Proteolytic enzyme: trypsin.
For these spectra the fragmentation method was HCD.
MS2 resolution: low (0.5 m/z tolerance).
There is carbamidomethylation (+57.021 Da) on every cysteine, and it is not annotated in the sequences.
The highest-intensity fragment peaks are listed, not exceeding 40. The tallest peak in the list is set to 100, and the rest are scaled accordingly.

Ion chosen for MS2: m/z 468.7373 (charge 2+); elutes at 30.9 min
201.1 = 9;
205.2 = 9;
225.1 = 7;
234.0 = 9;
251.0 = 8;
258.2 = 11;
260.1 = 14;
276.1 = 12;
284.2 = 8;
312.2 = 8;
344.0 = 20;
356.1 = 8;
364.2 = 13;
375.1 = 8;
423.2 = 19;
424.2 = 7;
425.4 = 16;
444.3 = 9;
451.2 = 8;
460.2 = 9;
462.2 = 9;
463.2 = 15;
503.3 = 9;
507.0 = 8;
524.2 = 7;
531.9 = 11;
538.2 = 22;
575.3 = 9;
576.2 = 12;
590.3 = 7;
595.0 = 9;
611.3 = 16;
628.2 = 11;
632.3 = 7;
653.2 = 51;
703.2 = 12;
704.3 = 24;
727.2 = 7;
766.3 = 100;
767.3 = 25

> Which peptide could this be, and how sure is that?
AVIDDFEK 99%

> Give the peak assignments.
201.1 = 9 [?];
205.2 = 9 [?];
225.1 = 7 [?];
234.0 = 9 [?];
251.0 = 8 [?];
258.2 = 11 [?];
260.1 = 14 [?];
276.1 = 12 [y2+];
284.2 = 8 [b3+];
312.2 = 8 [?];
344.0 = 20 [?];
356.1 = 8 [?];
364.2 = 13 [?];
375.1 = 8 [?];
423.2 = 19 [y3+];
424.2 = 7 [?];
425.4 = 16 [?];
444.3 = 9 [?];
451.2 = 8 [?];
460.2 = 9 [?];
462.2 = 9 [?];
463.2 = 15 [?];
503.3 = 9 [?];
507.0 = 8 [?];
524.2 = 7 [?];
531.9 = 11 [?];
538.2 = 22 [y4+];
575.3 = 9 [?];
576.2 = 12 [?];
590.3 = 7 [?];
595.0 = 9 [?];
611.3 = 16 [?];
628.2 = 11 [?];
632.3 = 7 [?];
653.2 = 51 [y5+];
703.2 = 12 [?];
704.3 = 24 [?];
727.2 = 7 [?];
766.3 = 100 [y6+];
767.3 = 25 [y6+ isotope]

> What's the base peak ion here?
m/z 766.3 is y6+: the last 6 residues (IDDFEK), charge 1+.